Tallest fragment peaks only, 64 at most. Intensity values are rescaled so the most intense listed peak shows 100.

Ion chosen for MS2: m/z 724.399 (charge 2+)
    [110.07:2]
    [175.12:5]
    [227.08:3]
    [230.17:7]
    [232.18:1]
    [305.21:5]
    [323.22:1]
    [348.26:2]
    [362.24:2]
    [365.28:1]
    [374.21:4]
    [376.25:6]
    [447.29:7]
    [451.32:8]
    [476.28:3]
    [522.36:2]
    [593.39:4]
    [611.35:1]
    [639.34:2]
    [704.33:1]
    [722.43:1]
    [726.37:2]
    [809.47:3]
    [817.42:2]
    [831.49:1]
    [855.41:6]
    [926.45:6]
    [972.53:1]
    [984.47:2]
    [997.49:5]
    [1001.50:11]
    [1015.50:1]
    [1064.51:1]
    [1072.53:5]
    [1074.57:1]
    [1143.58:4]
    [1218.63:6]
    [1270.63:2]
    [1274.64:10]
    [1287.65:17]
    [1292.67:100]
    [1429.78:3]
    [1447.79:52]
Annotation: y1 at 175.12, y3 at 374.21, y7 at 704.33, y8 at 817.42, y10 at 1001.50, y11 at 1072.53, b1 at 376.25, b2 at 447.29, b6 at 831.49, b9 at 1074.57, y10-NH3 at 984.47, a1 at 348.26, precursor at 1447.79, tag ion at 305.21
Interpretation: (tmtpro)-AAPSLSGGEAQR
Match confidence: probable
Matched intensity: 34%; Bond coverage: 7 of 11; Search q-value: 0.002; Observed mass: 1446.783 Da; Residues whose order the peaks leave open: P3-S4, G7-E9, A10-Q11

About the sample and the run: Digest: trypsin. Instrument = Orbitrap Exploris 480. Fragment m/z values are singly charged equivalents where a charge could be assigned, and as recorded otherwise.